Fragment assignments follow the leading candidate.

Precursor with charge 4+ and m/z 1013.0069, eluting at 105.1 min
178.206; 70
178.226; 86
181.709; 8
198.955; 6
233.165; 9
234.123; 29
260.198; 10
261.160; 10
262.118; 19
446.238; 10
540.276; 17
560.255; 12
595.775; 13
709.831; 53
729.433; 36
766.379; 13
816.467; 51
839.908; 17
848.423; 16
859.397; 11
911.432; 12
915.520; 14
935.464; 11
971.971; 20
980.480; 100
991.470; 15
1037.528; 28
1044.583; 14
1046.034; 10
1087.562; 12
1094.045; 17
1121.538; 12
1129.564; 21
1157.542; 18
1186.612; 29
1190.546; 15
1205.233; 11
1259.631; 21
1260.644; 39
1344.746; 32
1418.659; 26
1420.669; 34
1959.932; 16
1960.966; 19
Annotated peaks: none made
Best candidate: not identified

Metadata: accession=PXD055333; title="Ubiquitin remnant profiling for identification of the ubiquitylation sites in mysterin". This one is from Homo sapiens. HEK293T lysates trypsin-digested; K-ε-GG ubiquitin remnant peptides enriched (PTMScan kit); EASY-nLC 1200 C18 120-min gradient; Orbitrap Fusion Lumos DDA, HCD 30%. Protease used: trypsin. Acquisition details: instrument Orbitrap Fusion Lumos, fragmentation HCD.